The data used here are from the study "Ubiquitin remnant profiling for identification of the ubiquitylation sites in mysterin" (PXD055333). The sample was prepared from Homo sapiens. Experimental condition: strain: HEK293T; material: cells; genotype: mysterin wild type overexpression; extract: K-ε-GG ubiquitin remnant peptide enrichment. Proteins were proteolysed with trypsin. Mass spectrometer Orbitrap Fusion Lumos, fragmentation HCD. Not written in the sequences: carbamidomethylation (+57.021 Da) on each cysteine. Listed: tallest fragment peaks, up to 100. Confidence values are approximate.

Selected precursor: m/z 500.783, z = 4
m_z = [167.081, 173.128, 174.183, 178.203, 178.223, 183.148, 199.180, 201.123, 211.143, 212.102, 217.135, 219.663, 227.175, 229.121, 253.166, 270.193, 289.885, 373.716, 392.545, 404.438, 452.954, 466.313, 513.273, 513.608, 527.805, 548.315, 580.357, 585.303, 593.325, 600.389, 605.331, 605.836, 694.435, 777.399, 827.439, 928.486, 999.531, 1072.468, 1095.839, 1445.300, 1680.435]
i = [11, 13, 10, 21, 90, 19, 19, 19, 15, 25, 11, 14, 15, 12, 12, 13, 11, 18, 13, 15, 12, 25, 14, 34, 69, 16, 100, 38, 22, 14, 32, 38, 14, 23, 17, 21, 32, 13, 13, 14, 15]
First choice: LRPVNPNPLATK[GG]GSFFK
Match confidence: firm, 99%
PTMs: a diglycine remnant of ubiquitin on K12 | Monoisotopic mass: 1999.1003 Da | Source protein: RNA-binding protein FXR2 (FXR2, P51116) | Position in protein: 122-138 | Taxon: Homo sapiens | Observed mass: 1999.103 Da | Order taken from the database: L1-R2, P3-V4, P6-N7, P8-L9, G13-K17
What each peak is: [(580.357, "b5"), (527.805, "b10-H2O(2+)"), (585.303, "y5"), (605.836, "y10(2+) 13C"), (999.531, "y8"), (605.331, "y10(2+)"), (466.313, "b4"), (928.486, "y7"), (827.439, "y6"), (270.193, "b2"), (253.166, "b2-NH3")]